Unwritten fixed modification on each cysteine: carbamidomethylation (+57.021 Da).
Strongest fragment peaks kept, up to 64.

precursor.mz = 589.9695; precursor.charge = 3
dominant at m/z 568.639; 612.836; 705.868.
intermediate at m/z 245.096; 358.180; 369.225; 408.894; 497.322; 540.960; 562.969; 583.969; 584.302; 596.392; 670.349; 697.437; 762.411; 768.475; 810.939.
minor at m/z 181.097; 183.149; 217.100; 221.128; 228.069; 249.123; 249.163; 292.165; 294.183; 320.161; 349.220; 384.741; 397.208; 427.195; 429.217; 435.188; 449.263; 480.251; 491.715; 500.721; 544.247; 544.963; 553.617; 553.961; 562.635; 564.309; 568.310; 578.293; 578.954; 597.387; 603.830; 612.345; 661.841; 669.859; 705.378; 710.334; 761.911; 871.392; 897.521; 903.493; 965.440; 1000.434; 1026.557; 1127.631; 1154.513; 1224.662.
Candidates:
1. M(+15.99)PLADPTEQ(+0.98)ATVKPPR (0.99)
Modifications: oxidation on M1 and deamidation on Q9
Calculated monoisotopic mass: 1766.8873 Da
Mass error: -0.3 ppm
Bond coverage: 13 of 15
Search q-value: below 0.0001
Observed mass: 1766.887 Da
Order not shown by the fragments: P14-R16
Matched peaks:
181.097 b2-CH4SO+
217.100 a2+
245.096 b2+
249.163 y4++
294.183 b3-CH4SO+
349.220 y6++
358.180 b3+
369.225 y3+
384.741 y7++
397.208 int(PLAD)
429.217 b4+
449.263 y8++
480.251 b5-CH4SO+
497.322 y4+
540.960 y15+++
544.247 b5+
564.309 y10++
568.639 parent-CH4SO+++
583.969 parent-H2O+++
584.302 parent-NH3+++
596.392 y5+
603.830 y11-H2O++
612.836 y11++
661.841 y12-NH3++
670.349 y12++
697.437 y6+
705.868 y13++
762.411 y14++
768.475 y7+
810.939 y15++
871.392 b8+
897.521 y8+
1000.434 b9+
1026.557 y9+
1154.513 b11-H2O+
1224.662 y11+

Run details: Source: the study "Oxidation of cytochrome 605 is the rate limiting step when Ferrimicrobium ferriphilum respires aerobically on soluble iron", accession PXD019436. Source organism: Ferrimicrobium acidiphilum DSM 19497. Sample details: strain: DSM 19497; material: cells. Proteins were cut into peptides with trypsin. Spectra from Orbitrap Fusion, fragmentation method HCD.